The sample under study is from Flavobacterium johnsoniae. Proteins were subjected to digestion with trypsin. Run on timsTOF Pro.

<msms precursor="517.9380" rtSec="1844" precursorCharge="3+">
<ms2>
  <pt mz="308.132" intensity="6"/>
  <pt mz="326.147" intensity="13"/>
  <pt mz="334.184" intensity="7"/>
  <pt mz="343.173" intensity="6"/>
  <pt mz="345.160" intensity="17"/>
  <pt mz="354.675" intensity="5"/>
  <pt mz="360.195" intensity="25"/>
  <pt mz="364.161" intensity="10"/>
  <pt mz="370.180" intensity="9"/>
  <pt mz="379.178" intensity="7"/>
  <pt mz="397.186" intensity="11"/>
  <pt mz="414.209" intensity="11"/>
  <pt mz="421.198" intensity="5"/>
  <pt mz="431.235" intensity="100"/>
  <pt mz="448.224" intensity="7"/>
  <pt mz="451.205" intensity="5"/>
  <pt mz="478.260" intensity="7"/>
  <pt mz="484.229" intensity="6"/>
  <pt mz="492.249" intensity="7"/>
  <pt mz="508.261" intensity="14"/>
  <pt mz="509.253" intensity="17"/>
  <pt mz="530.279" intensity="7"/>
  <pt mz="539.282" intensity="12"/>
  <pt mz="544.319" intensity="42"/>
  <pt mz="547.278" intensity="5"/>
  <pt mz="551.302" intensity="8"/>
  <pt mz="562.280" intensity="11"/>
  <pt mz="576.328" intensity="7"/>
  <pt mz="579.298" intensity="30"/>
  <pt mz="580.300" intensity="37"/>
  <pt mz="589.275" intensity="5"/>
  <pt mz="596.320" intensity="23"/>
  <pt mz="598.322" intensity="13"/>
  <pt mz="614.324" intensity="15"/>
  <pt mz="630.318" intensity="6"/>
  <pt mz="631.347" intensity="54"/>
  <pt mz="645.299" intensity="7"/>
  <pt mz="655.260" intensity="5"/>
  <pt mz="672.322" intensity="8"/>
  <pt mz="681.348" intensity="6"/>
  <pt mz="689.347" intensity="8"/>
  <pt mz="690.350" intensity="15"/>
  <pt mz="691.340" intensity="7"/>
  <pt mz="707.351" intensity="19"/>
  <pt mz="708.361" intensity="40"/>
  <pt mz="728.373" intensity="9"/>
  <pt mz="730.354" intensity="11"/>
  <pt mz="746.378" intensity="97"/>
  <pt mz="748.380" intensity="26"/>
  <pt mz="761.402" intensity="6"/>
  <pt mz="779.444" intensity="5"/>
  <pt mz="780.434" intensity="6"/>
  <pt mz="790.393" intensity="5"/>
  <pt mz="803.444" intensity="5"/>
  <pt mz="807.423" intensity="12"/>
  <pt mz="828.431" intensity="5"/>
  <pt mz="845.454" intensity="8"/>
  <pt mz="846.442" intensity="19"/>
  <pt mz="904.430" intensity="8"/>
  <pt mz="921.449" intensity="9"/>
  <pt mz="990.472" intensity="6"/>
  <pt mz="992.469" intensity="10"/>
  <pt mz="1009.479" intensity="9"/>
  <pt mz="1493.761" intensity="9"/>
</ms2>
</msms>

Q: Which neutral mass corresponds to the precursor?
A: 1550.792 Da, calculated as (m/z − 1.00728) × 3.

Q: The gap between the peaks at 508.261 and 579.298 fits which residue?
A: Spacing 71.037 -> alanine (A), residue mass 71.037.

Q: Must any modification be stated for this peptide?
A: The answer is no.

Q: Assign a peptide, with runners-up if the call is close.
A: KMTFAQVDSIAQGR (confidence 99%)

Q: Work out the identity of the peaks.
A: [(360.195, "y3"), (431.235, "y4"), (544.319, "y5"), (631.347, "y6"), (746.378, "y7"), (845.454, "y8"), (596.320, "y11++"), (508.261, "b4"), (579.298, "b5"), (707.351, "b6"), (921.449, "b8"), (689.347, "b13++"), (414.209, "y4-NH3"), (614.324, "y6-NH3"), (728.373, "y7-H2O"), (828.431, "y8-NH3"), (478.260, "y9-H2O++"), (343.173, "b3-H2O"), (562.280, "b5-NH3"), (904.430, "b8-NH3"), (990.472, "b9-H2O"), (551.302, "a5")]

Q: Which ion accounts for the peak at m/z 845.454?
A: The ion observed at m/z 845.454 is y8. It represents the last 8 residues (VDSIAQGR), charge 1+.

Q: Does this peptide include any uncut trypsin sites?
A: Yes, 1: after K1.